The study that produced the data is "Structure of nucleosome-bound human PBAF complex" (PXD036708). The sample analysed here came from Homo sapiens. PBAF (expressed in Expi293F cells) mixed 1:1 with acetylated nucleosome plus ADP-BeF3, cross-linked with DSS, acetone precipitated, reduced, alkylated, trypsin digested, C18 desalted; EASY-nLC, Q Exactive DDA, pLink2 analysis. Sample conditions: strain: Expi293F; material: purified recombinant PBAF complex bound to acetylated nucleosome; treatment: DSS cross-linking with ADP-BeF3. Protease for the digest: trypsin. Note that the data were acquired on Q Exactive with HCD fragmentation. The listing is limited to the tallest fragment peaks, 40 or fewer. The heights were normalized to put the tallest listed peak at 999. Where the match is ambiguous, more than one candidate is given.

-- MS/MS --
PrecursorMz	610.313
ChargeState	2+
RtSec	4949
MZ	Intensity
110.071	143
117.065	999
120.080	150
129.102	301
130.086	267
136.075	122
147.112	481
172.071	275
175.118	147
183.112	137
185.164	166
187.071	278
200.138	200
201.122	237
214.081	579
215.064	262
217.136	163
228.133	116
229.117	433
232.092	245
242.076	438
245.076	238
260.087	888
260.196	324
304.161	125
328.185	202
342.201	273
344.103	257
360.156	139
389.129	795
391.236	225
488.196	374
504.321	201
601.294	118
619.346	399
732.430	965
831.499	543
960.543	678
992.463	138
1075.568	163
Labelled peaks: 147.11 y1, 260.20 y2, 391.24 y3, 504.32 y4, 619.35 y5, 732.43 y6, 831.50 y7, 960.54 y8, 1075.57 y9, 260.09 b2, 389.13 b3, 488.20 b4, 129.10 y1-H2O, 130.09 y1-NH3, 242.08 b2-H2O, 117.07 a1, 232.09 a2, 201.12 EV-CO internal, 229.12 EV internal, 245.08 DE internal, 328.19 VID internal, 342.20 EVI internal, 360.16 DLM internal
Ranking:
  [+57.0215]-SDEVIDLMIK [fairly high]
Mods: carbamidomethylation on the N-terminus
Monoisotopic mass: 1218.6166 Da
Bond coverage: 9 of 9
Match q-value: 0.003
Protein match: PHD finger protein 10 (PHF10, Q8WUB8)
Taxon: Homo sapiens